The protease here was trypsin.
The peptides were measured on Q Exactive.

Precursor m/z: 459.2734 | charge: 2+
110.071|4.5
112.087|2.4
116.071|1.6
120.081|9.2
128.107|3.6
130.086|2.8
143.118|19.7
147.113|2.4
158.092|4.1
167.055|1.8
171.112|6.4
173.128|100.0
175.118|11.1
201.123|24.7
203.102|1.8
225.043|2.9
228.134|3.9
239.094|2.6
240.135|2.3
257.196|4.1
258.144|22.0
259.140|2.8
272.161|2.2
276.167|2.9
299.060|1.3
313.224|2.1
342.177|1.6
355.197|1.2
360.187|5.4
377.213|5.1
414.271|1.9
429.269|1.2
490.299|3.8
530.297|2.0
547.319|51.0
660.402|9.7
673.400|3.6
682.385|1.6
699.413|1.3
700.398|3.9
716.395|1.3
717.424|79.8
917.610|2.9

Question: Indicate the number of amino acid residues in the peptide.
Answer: Length: 9 residues.

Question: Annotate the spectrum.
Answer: 175.12 y1 +R; 276.17 y2 +T; 377.21 y3 +T; 490.30 y4 +L; 547.32 y5 +G; 660.40 y6 +I; 717.42 y7 +G; 201.12 b2 +SL; 258.14 b3 +G; 158.09 y1-NH3; 259.14 y2-NH3; 360.19 y3-NH3; 530.30 y5-NH3; 699.41 y7-H2O; 700.40 y7-NH3; 240.14 b3-H2O; 173.13 a2; 143.12 int(LG-CO); 171.11 int(LG); 203.10 int(TT); 228.13 int(GIG); 272.16 int(GLT); 112.09 imm(R-NH3)

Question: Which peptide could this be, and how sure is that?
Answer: {"SLGIGLTTR": "99%"}

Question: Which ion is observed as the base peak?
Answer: At m/z 173.128 the ion is a2, which denotes the first 2 residues (SL), charge 1+, minus CO.

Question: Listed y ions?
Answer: y1, y2, y3, y4, y5, y6 and y7.

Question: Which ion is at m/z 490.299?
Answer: The signal at m/z 490.299 corresponds to y4, namely the last 4 residues (LTTR), charge 1+.